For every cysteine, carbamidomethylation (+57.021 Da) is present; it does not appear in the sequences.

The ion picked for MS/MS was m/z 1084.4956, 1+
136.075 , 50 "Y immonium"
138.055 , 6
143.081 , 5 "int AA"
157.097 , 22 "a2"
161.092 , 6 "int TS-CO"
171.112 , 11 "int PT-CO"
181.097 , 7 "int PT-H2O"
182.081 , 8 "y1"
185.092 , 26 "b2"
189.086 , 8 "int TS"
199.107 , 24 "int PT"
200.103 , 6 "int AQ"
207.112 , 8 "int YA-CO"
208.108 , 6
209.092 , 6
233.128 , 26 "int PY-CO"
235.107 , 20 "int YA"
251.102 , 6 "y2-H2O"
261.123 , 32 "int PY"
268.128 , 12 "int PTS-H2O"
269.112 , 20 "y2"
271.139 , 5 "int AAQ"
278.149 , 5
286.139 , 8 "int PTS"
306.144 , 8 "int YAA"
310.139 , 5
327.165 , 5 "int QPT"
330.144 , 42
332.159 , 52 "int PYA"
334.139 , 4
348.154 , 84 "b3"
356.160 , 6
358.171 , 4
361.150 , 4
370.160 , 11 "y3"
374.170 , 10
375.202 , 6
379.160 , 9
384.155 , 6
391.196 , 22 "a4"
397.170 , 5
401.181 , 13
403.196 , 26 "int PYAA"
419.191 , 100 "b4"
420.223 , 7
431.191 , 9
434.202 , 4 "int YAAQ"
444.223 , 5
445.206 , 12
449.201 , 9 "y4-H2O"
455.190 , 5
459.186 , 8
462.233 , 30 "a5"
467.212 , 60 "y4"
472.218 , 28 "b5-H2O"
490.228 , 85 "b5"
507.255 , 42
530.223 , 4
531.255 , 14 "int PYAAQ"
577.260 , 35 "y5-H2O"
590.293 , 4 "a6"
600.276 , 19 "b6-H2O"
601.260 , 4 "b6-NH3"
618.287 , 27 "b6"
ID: SPYAAQPTSY
Reliability: near certain
Mods: none
Monoisotopic mass: 1083.4873 Da
Intensity explained: 80%
Bond coverage: 8 of 9
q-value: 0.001
Protein match: Beta-galactosidase (GLB1, P16278)
Position in protein: 322-331
Order not shown by the fragments: S1-P2

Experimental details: Sample details: organism: Homo sapiens infected with Mycobacterium bovis BCG; strain: THP-1; material: macrophage-like cells (PMA-differentiated); treatment: infection with BCG-GFP; extract: HLA class I-bound peptides (W6/32 immunoprecipitation); fraction: pooled even HPLC fractions. No protease digestion was performed before the peptides were measured. The measurements were made on Orbitrap Fusion Lumos.